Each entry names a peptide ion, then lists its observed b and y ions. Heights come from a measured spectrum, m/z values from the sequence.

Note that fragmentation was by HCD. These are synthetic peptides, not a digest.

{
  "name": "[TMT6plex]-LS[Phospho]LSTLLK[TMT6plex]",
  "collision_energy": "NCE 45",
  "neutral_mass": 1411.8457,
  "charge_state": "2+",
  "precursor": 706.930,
  "ions": {"343.254": [59, "b1"], "376.276": [100, "y1"], "489.360": [51, "y2"], "510.253": [3, "b2"], "602.444": [25, "y3"], "703.492": [19, "y4"], "790.524": [24, "y5"], "903.608": [10, "y6"]}
}

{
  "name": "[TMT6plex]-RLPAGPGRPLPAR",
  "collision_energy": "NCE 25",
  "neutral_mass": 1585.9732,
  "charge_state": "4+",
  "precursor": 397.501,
  "ions": {"172.108": [3, "y3^2"], "175.119": [21, "y1"], "193.639": [15, "b1^2"], "246.156": [1, "y2"], "250.181": [8, "b2^2"], "277.176": [5, "y5^2"], "288.512": [5, "y8^3"], "307.519": [2, "y9^3"], "334.226": [3, "b4^2"], "343.209": [37, "y3"], "345.552": [100, "b8^3"], "362.737": [10, "b5^2"], "363.549": [11, "y11^3"], "377.903": [1, "b9^3"], "383.738": [5, "y7^2"], "386.271": [4, "b1"], "401.244": [2, "y12^3"], "411.263": [2, "b6^2"], "415.598": [15, "b10^3"], "432.264": [23, "y8^2"], "439.774": [18, "b7^2"], "447.949": [4, "b11^3"], "456.293": [3, "y4"], "460.775": [49, "y9^2"], "471.628": [32, "b12^3"], "496.293": [28, "y10^2"], "517.825": [4, "b8^2"], "544.820": [32, "y11^2"], "553.346": [53, "y5"], "601.362": [5, "y12^2"]}
}

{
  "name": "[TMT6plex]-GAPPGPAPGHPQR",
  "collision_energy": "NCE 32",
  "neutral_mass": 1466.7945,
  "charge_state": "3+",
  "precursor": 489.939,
  "ions": {"175.119": [3, "y1"], "269.148": [9, "y4^2"], "287.192": [1, "b1"], "297.659": [2, "y5^2"], "346.185": [46, "y6^2"], "358.229": [39, "b2"], "381.704": [2, "y7^2"], "400.230": [23, "y3"], "430.230": [6, "y8^2"], "455.282": [7, "b3"], "507.267": [1, "y10^2"], "534.793": [2, "b10^2"], "537.289": [5, "y4"], "555.794": [3, "y11^2"], "594.311": [10, "y5"], "609.356": [100, "b5"], "691.363": [83, "y6"], "762.401": [12, "y7"], "777.446": [19, "b7"], "859.453": [7, "y8"], "916.475": [11, "y9"], "931.520": [2, "b9"], "1013.528": [3, "y10"]}
}

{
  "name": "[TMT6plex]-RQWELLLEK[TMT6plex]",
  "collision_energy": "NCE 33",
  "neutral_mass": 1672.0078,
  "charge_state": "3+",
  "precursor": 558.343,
  "ions": {"193.639": [2, "b1^2"], "257.669": [8, "b2^2"], "309.705": [7, "y3^2"], "350.708": [5, "b3^2"], "376.276": [44, "y1"], "386.271": [3, "b1"], "415.230": [83, "b4^2"], "471.772": [70, "b5^2"], "487.310": [7, "y6^2"], "505.318": [98, "y2"], "528.314": [100, "b6^2"], "584.856": [50, "b7^2"], "618.402": [91, "y3"], "649.377": [26, "b8^2"], "731.486": [31, "y4"], "829.452": [10, "b4"], "844.570": [18, "y5"], "942.536": [11, "b5"], "1055.620": [13, "b6"]}
}

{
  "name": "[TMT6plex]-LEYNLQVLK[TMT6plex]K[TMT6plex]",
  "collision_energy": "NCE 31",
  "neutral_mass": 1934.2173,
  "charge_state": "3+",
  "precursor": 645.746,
  "ions": {"343.254": [49, "b1"], "367.270": [16, "y2^2"], "376.276": [64, "y1"], "423.812": [40, "y3^2"], "472.297": [67, "b2"], "473.347": [42, "y4^2"], "537.376": [34, "y5^2"], "593.918": [27, "y6^2"], "635.360": [24, "b3"], "650.939": [34, "y7^2"], "732.471": [92, "y8^2"], "733.534": [41, "y2"], "749.403": [72, "b4"], "780.482": [75, "b9^2"], "796.992": [100, "y9^2"], "846.618": [61, "y3"], "862.487": [38, "b5"], "945.686": [38, "y4"], "990.546": [45, "b6"], "1073.745": [16, "y5"], "1089.614": [25, "b7"], "1186.829": [4, "y6"], "1202.698": [10, "b8"]}
}